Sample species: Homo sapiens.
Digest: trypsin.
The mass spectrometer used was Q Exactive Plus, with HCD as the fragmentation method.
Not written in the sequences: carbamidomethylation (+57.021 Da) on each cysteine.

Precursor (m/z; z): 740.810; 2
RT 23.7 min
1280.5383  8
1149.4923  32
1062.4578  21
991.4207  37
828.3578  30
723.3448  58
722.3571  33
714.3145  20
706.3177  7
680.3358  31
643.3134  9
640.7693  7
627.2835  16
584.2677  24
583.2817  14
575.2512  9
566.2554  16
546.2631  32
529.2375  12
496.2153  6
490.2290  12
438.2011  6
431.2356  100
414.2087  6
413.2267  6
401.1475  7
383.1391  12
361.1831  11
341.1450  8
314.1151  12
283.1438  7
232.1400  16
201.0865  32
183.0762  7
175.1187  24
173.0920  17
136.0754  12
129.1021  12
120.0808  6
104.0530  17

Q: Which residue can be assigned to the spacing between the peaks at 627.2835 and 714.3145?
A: The difference is 87.0310, which corresponds to serine (S), residue mass 87.0320.

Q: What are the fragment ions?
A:
m/z 175.1187: y1
m/z 232.1400: y2
m/z 361.1831: y3
m/z 490.2290: y4
m/z 627.2835: y5
m/z 714.3145: y6
m/z 828.3578: y7
m/z 991.4207: y8
m/z 496.2153: y8++
m/z 1062.4578: y9
m/z 1149.4923: y10
m/z 575.2512: y10++
m/z 1280.5383: y11
m/z 640.7693: y11++
m/z 201.0865: b2
m/z 183.0762: b2-H2O
m/z 314.1151: b3-H2O
m/z 401.1475: b4-H2O
m/z 173.0920: a2
m/z 104.0530: imm(M)
m/z 136.0754: imm(Y)

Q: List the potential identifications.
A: EAMSAYNSHEEGR
Match probability: 99%

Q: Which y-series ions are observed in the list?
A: y1, y2, y3, y4, y5, y6, y7, y8, y9, y10 and y11.

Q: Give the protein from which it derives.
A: Glycogen debranching enzyme (AGL, P35573), residues 579 to 591.